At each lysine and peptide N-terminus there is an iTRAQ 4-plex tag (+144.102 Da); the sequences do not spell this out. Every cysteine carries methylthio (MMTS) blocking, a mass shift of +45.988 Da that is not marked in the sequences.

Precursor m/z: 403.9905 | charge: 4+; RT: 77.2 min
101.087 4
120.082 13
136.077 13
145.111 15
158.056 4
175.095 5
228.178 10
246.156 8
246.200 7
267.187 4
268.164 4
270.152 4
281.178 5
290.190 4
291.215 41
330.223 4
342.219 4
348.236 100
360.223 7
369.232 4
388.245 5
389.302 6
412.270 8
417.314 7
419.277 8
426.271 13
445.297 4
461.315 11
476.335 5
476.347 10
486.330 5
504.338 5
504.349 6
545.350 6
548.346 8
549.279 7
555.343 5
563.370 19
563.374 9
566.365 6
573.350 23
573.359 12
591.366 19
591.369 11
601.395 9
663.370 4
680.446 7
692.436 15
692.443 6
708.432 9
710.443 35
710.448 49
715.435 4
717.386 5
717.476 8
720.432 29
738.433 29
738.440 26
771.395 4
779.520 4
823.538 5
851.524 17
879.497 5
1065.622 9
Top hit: KSSFLVDSLGK
P(correct): 0.99
Other contenders: -
Chemical formula: C65[13C]9H125N16[15N]3O20
Precursor error: -14.4 ppm
Backbone bonds with an ion: 10 of 10
Neutral mass: 1611.933 Da
Order not shown by the fragments: none
Peak labels: immonium F = 120.082, cleaved tag = 145.111, y1 = 291.215, y2-H2O = 330.223, y2 = 348.236, b1 = 417.314, b5²⁺ = 426.271, y3 = 461.315, a2 = 476.347, b2-H2O = 486.330, b2 = 504.338, y4 = 548.346, a3 = 563.374, b3-H2O = 573.359, b3 = 591.369, y5 = 663.370, a4 = 710.443, b4-H2O = 720.432, b4 = 738.440, b5 = 851.524, b7 = 1065.622

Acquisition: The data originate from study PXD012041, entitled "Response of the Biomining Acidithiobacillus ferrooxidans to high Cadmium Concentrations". The sample derives from Acidithiobacillus ferrooxidans ATCC 53993. Recorded for this sample: strain: ATCC 53993; material: cells; itraq mix: control (114), adapted to 100 mM CdSO4 (115), 60 min shock in 75 mM CdSO4 (116). enzyme=trypsin. The mass spectrometer used for acquisition was TripleTOF 5600.